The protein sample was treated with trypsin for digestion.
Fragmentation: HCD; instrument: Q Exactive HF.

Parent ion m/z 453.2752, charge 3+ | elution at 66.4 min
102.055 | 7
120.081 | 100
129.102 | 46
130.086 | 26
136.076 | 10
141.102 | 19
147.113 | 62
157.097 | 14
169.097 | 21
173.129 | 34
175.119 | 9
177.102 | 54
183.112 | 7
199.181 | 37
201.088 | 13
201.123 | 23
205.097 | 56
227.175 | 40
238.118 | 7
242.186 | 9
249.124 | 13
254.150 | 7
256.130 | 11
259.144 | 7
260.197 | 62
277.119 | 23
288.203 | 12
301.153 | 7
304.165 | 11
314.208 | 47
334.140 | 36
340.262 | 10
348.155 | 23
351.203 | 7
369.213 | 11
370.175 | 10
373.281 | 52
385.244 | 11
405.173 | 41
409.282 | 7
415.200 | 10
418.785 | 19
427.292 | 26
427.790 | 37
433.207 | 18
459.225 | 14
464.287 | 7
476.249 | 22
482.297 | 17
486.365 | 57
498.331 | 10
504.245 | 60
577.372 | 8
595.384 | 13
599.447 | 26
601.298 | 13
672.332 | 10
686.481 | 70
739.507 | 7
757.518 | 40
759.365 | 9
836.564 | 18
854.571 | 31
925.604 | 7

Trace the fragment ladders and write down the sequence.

The uncharged mass of the precursor at m/z 453.2752 (3+) is 1356.804 Da.

y series, read from the C-terminus, starting from water plus a proton (19.018):
y1 147.113: +128.095 = K
y2 260.197: +113.084 = L/I
y3 373.281: +113.084 = L/I
y4 486.365: +113.084 = L/I
y5 599.447: +113.082 = L/I
y6 686.481: +87.034 = S
y7 757.518: +71.037 = A
y8 854.571: +97.053 = P
y9 925.604: +71.033 = A
Subtracting the last y ion from MH+: 432.21 = a gap of unknown composition

Here is the b series, read from the N-terminus and starting from a proton (1.007):
b 157.097: +156.090 = tentatively R, or G + V, order unknown
b 304.165: +147.068 = F
b 433.207: +129.042 = E
b 504.245: +71.038 = A
b 601.298: +97.053 = P
b 672.332: +71.034 = A
b 759.365: +87.033 = S

Putting the steps together: [gap 156.090]FEAPASLLLLK. This is not a full sequence. I and L are not distinguished.

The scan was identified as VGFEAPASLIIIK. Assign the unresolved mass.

The gap of 156.090 is VG, calculated 156.090.
Calculated mass 1356.802 Da; observed 1356.804 Da.

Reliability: 99%
Fragment assignments: 147.11 [y1] | 260.20 [y2] | 373.28 [y3] | 486.37 [y4] | 599.45 [y5] | 686.48 [y6] | 757.52 [y7] | 854.57 [y8] | 427.79 [y8²⁺] | 925.60 [y9] | 157.10 [b2] | 304.17 [b3] | 433.21 [b4] | 504.25 [b5] | 601.30 [b6] | 672.33 [b7] | 759.37 [b8] | 130.09 [y1-NH3] | 242.19 [y2-H2O] | 739.51 [y7-H2O] | 836.56 [y8-H2O] | 418.79 [y8-H2O²⁺] | 415.20 [b4-H2O] | 129.10 [a2] | 476.25 [a5] | 141.10 [internal AP-CO] | 169.10 [internal AP] | 173.13 [internal SL-CO] | 177.10 [internal GF-CO] | 183.11 [internal SL-H2O] | 199.18 [internal LI-CO] | 201.09 [internal EA] | 201.12 [internal SL] | 205.10 [internal GF] | 227.18 [internal LI] | 238.12 [internal PAS-H2O] | 249.12 [internal FE-CO] | 256.13 [internal PAS] | 277.12 [internal FE] | 314.21 [internal SLI] | 334.14 [internal GFE] | 340.26 [internal LII] | 348.16 [internal FEA] | 369.21 [internal PASL] | 385.24 [internal ASLI] | 405.17 [internal GFEA] | 427.29 [internal SLII] | 482.30 [internal PASLI] | 595.38 [internal PASLII] | 102.06 [immonium E] | 120.08 [immonium F]